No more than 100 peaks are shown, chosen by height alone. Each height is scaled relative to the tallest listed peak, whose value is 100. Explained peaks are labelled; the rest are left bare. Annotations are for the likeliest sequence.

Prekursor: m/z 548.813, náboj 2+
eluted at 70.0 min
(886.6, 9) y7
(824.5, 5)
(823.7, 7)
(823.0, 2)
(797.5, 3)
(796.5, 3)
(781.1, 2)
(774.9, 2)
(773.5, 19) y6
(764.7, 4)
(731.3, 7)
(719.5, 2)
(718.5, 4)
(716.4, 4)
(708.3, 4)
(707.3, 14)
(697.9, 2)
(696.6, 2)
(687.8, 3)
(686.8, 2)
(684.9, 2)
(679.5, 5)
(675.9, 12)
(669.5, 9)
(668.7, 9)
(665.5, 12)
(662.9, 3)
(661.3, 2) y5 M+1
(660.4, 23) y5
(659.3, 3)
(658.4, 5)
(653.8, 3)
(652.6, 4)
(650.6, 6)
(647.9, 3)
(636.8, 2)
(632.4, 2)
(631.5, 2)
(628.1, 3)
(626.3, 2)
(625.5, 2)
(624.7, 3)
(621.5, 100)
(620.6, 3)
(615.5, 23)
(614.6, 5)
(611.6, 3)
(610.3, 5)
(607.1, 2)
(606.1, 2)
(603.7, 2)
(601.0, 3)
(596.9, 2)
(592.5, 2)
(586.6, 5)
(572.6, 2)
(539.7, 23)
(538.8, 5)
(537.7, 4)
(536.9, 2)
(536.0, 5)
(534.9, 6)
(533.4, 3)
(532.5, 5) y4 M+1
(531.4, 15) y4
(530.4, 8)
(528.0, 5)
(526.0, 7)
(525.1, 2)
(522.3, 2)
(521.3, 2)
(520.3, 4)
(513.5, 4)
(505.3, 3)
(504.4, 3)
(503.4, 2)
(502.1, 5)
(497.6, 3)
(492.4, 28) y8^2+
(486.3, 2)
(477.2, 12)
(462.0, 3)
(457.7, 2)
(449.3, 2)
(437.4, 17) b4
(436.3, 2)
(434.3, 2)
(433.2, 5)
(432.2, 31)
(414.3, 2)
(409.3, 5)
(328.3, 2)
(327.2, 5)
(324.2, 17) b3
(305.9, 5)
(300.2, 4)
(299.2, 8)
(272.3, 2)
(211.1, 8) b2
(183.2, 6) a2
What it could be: {"IPLLEC(+57.02)LT(-18.01)R": "65%", "IPLLE(-18.01)C(+57.02)LTR": "20%"}
The fragments leave the site open.
Species: Mus musculus

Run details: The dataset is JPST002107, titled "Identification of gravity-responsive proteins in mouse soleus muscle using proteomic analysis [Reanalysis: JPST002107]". Source organism: Mus musculus. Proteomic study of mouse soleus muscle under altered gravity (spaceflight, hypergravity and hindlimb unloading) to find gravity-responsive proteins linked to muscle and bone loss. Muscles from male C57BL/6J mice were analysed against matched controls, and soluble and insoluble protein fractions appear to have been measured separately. Soleus muscle proteins, apparently split into soluble and insoluble fractions, tryptic digestion, LC-MS/MS data-dependent acquisition on LTQ Orbitrap Elite; Mascot search against UniProt, 1% FDR; label-free quantification in Progenesis. Sample conditions: strain: C57BL/6J; material: soleus muscle; treatment: hindlimb unloading. Digestion of the proteins employed trypsin. The peptides were measured on LTQ Orbitrap Elite. MS2 resolution: low (0.5 m/z tolerance).